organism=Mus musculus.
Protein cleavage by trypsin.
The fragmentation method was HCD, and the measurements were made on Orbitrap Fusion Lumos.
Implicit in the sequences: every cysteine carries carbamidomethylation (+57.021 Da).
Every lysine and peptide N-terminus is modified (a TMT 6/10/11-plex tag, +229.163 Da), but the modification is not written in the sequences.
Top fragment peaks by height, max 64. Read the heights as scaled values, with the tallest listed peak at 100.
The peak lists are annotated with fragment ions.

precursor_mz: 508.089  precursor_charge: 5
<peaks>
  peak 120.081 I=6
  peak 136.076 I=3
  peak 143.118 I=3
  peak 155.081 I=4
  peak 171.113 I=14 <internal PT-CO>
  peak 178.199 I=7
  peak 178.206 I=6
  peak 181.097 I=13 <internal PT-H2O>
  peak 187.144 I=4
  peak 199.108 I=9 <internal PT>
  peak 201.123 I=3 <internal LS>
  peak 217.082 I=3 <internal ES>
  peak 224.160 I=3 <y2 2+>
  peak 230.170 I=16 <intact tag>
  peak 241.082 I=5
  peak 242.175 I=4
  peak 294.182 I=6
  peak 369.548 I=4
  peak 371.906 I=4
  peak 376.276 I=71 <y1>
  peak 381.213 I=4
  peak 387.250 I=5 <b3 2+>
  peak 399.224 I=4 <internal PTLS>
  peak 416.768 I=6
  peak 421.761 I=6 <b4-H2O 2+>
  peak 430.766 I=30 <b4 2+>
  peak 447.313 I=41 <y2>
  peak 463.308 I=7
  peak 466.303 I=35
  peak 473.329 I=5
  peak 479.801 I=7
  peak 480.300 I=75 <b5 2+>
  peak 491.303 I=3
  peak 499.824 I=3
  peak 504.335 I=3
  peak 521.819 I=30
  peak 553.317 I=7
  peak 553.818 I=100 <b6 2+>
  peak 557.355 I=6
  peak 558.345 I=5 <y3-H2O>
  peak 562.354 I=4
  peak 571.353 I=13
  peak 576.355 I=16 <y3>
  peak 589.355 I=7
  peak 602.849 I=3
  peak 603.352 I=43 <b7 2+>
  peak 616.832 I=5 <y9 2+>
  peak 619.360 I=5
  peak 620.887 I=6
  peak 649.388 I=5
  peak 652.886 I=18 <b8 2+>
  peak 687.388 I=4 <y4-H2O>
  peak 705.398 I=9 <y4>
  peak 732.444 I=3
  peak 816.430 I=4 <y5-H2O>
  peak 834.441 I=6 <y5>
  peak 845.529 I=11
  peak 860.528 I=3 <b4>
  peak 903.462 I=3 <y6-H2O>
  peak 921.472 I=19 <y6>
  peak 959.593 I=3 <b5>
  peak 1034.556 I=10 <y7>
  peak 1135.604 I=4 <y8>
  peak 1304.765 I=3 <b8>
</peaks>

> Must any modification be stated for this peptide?
Modified: yes (oxidation on M6).

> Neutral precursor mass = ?
Taking the proton mass 1.00728 off the m/z and then multiplying by 5 gives 2535.409 Da.

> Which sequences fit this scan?
  KGESVM[Oxidation]VVPTLSEEEAK, probability 99%

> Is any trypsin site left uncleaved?
Missed after K1; count 1.

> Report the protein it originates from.
Peroxiredoxin-6 (Prdx6, O08709), residues 183 to 199.

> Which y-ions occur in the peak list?
y1, y2, y3, y4, y5, y6, y7, y8 and y9.